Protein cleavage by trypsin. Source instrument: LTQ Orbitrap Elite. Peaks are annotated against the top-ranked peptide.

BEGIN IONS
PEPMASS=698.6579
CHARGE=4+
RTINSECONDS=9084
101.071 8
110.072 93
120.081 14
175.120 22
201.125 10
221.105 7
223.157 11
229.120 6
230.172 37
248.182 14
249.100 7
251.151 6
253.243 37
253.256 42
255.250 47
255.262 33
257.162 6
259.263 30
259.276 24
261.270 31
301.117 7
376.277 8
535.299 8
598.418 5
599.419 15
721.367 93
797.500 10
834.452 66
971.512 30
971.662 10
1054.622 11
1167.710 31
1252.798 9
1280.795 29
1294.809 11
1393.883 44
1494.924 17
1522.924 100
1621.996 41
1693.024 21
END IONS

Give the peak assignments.
175.120  y1 +R
535.299  y4 +NFV
721.367  y6 +GE
834.452  y7 +L
971.512  y8 +H
229.120  b2 +VE
1054.622  b7
1167.710  b8 +L
1280.795  b9 +I
1393.883  b10 +L
1522.924  b11 +E
1621.996  b12 +V
1693.024  b13 +A
257.162  y2-NH3
201.125  a2
1252.798  a9
1494.924  a11
223.157  int. HL-CO
251.151  int. HL
301.117  int. GEN
101.071  Q immonium
110.072  H immonium
120.081  F immonium
230.172  whole tag

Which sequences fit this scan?
#1 VENRTPK(+229.16)LILEVAQHLGENFVR, probability 0.99

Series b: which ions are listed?
b2, b7, b8, b9, b10, b11, b12 and b13.

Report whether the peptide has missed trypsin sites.
Cleavage was missed after R4 and K7, for a total of 2.

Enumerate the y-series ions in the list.
y1, y4, y6, y7 and y8.